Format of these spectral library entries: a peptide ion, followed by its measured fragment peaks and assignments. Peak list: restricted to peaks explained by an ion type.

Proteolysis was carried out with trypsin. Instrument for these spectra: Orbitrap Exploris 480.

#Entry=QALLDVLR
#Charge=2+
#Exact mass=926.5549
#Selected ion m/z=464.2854
   Ion m/z          I      label
  799.5034         21         y7
  728.4657         93         y6
  615.3822        100         y5
  523.2870         14     b5-H2O
  502.2981         90         y4
  387.2710         61         y3
  200.1031         20         b2
  182.0924         29     b2-H2O
  175.1190         64         y1
  158.0923         16     y1-NH3
P(correct): 99%

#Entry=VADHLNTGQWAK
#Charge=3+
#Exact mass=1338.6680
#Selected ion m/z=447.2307
   Ion m/z          I      label
 1222.5957         45    y11-H2O
 1169.5649         25        y10
 1054.5421         83         y9
  917.4817         67         y8
  804.3995         88         y7
  690.3587         43         y6
  620.8044         31      y11++
  589.3099         38         y5
  437.2150         20 internal-ADHL
  404.2290         41         y3
  324.1317         51 internal-ADH
  218.1505         33         y2
  159.0916         53 W immonium
  147.1129         98         y1
  143.1177         31         a2
  130.0862         54     y1-NH3
  129.1022        100     y1-H2O
  110.0712         94 H immonium
P(correct): 99%

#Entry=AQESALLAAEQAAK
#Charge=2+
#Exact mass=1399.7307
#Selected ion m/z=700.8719
   Ion m/z          I      label
 1201.6410         90        y12
 1072.5994         67        y11
  985.5682         34        y10
  914.5314         63         y9
  801.4457         98         y8
  688.3616        100         y7
  617.3254         46         y6
  417.2451         23         y4
  329.1452         23         b3
  200.1030         80         b2
  183.0764         37     b2-NH3
  147.1127         32         y1
  129.1022         38     y1-H2O
P(correct): 99%

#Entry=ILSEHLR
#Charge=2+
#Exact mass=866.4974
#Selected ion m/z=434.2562
   Ion m/z          I      label
  754.4196         53         y6
  737.3980          3     y6-NH3
  736.4089          3     y6-H2O
  641.3358        100         y5
  624.3098          5     y5-NH3
  623.3245          2     y5-H2O
  580.3073          1         b5
  554.3040          7         y4
  467.2241          3 internal-LSEH
  425.2620         13         y3
  408.2357          2     y3-NH3
  354.1407          4 internal-SEH
  288.2032          3         y2
  227.1757          5         b2
  201.1233          1 internal-LS
  199.1805         21         a2
  175.1189          7         y1
  173.1283          2 internal-LS-CO
  110.0712          2 H immonium
P(correct): 99%

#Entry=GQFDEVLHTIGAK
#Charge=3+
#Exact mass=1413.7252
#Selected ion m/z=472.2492
   Ion m/z          I      label
 1229.6517         33        y11
 1082.5868         66        y10
  967.5533         40         y9
  949.5500         39     y9-H2O
  838.5146         55         y8
  739.4456         85         y7
  626.3617         97         y6
  608.3507         16     y6-H2O
  489.3034         39         y5
  392.1449         32 internal-FDE
  388.2552         14         y4
  275.1718         20         y3
  201.1237         22     y2-NH3
  186.0873         54         b2
  169.0607         57     b2-NH3
  147.1127         44         y1
  130.0861         23     y1-NH3
  129.1022         75     y1-H2O
  120.0807        100 F immonium
  110.0712         25 H immonium
P(correct): 99%